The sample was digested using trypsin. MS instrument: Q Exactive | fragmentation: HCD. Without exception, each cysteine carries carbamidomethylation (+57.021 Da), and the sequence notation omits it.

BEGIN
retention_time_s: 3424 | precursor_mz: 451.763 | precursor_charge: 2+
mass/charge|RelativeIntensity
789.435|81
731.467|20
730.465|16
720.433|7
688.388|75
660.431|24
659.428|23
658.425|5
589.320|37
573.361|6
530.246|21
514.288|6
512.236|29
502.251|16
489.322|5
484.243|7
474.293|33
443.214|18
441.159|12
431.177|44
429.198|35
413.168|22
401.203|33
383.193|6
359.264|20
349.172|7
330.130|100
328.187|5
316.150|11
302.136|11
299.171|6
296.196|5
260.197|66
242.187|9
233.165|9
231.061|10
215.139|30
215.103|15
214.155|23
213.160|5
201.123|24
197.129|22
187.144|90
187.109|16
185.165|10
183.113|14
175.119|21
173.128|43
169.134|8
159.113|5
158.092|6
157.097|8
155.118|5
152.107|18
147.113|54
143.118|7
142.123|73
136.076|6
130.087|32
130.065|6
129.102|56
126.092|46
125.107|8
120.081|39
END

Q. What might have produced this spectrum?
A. ITVDDVIK
Conf.: very strong

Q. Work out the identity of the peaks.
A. 147.11: y1, 260.20: y2, 359.26: y3, 474.29: y4, 589.32: y5, 688.39: y6, 789.44: y7, 215.14: b2, 129.10: y1-H2O, 130.09: y1-NH3, 242.19: y2-H2O, 197.13: b2-H2O, 296.20: b3-H2O, 187.14: a2, 316.15: internal TVD, 328.19: internal DVI, 330.13: internal VDD, 429.20: internal VDDV, 431.18: internal TVDD, 443.21: internal DDVI